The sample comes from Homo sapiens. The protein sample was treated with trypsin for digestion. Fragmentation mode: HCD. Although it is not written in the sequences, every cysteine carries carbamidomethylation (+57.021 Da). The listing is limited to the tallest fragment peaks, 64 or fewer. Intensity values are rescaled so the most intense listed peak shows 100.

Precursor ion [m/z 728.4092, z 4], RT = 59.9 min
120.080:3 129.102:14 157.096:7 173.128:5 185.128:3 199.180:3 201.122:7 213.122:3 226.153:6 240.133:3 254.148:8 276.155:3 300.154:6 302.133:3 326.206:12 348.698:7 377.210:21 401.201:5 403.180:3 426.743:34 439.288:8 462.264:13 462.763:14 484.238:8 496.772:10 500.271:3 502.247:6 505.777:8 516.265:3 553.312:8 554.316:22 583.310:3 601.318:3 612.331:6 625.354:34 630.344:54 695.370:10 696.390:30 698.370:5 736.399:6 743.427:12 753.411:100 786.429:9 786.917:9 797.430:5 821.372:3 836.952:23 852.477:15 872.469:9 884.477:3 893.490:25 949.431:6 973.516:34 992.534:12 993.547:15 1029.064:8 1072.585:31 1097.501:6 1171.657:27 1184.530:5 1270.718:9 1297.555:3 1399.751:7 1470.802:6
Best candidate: [Acetyl]-TALLDAAGVASLLTTAEVVVTEIPKEEK
Posterior probability: 0.90
Mods: acetylation on the N-terminus; Theoretical neutral mass: 2909.5849 Da; Precursor error: +7.8 ppm; Bond coverage: 16 of 27; Source protein: 60 kDa heat shock protein, mitochondrial (HSPD1, P10809); Protein positions: 527-554; Precursor neutral mass: 2909.608 Da; Stretches of unproven order: T1-A7, G8-V9, S11-L12, P24-E26, E27-K28
Marked peaks: {"276.155": "y2", "630.344": "y5", "743.427": "y6", "872.469": "y7", "973.516": "y8", "1072.585": "y9", "1171.657": "y10", "1270.718": "y11", "1399.751": "y12", "1470.802": "y13", "786.429": "y14 2+", "836.952": "y15 2+", "893.490": "y16 2+", "993.547": "y18 2+", "1029.064": "y19 2+", "698.370": "b7", "129.102": "y1-H2O", "516.265": "y4-NH3", "612.331": "y5-H2O", "884.477": "y16-H2O 2+", "300.154": "internal-LDA", "302.133": "internal-TAE", "401.201": "internal-TAEV", "403.180": "internal-TTAE", "484.238": "internal-PKEE"}